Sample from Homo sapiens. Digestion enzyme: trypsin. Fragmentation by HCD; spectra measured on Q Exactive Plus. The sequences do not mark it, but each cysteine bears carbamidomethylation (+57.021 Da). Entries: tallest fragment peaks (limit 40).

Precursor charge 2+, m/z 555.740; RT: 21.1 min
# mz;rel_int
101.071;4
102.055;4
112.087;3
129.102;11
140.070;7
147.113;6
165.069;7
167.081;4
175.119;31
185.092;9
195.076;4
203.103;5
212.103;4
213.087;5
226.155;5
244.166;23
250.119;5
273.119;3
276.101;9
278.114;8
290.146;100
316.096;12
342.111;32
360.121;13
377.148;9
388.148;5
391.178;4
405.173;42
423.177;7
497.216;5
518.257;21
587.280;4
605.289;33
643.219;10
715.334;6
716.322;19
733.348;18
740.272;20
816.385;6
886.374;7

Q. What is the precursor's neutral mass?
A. The expression (m/z − 1.00728) × 2 evaluates to 1109.465 Da.

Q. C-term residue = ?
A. R, arginine.

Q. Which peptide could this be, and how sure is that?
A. ETM(+15.99)QSLN(+0.98)DR (prob. 99%)

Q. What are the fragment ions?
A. y1 = 175.119, y2 = 290.146, y3 = 405.173, y4 = 518.257, y5 = 605.289, y6 = 733.348, y2-NH3 = 273.119, y3-NH3 = 388.148, y5-H2O = 587.280, y6-H2O = 715.334, y6-NH3 = 716.322, y7-CH4SO = 816.385, b2-H2O = 213.087, b3-H2O = 360.121, a1 = 102.055, a2 = 203.103, int. M(+15.99)Q = 276.101, int. TM(+15.99)Q = 377.148, imm(Q) = 101.071, imm(R-NH3) = 112.087

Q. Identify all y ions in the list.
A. y1, y2, y3, y4, y5 and y6.

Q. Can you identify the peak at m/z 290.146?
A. The ion at m/z 290.146 is y2, corresponding to the last 2 residues (DR), charge 1+.

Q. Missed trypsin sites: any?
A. Zero.